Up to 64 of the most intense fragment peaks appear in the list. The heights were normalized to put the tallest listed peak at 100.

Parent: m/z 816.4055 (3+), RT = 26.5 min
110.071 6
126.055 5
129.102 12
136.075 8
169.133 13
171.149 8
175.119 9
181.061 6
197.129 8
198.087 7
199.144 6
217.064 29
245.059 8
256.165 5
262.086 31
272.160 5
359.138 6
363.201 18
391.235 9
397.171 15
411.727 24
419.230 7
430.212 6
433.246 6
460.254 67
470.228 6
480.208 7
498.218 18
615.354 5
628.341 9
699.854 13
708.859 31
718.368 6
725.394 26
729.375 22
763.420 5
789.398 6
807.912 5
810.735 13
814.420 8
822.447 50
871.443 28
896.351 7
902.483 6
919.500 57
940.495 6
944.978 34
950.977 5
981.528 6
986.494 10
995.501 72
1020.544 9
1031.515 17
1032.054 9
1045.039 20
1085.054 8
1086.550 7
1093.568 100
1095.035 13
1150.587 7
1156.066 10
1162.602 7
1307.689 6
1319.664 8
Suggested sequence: VVGYITPDDAPPSDTPPPPEVQR
Chance of being right: 0.99
PTMs: none | Formula: C109H167N27O37 | Calculated monoisotopic mass: 2446.2016 Da | Precursor mass error: -2.8 ppm | Bond coverage: 11 of 22 | From protein: PA14 domain-containing protein (Amuc_1246, B2URI6) | Taxon: Akkermansia muciniphila
Fragment matches:
136.075 Imm-Y
171.149 a2
175.119 y1
199.144 b2
256.165 b3
363.201 y6 2+
391.235 a4
397.171 int. PPSD
411.727 y7 2+
419.230 b4
433.246 int. VGYI
460.254 y8 2+
498.218 int. PPSDT
615.354 b6-H2O
628.341 y5
699.854 y13-H2O 2+
708.859 y13 2+
725.394 y6
810.735 p-NH3 3+
822.447 y7
919.500 y8
1020.544 y9
1319.664 y12

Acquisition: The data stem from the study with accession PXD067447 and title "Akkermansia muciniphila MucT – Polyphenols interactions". Source species: Akkermansia muciniphila ATCC BAA-835. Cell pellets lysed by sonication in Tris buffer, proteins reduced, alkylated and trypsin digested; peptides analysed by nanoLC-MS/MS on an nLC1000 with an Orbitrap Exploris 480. Sample conditions: strain: MucT (ATCC BAA-835); material: cells; medium: basal medium; treatment: vehicle control; time: 21 h. Proteolysis: trypsin. The fragmentation method was HCD, and the measurements were made on Orbitrap Exploris 480.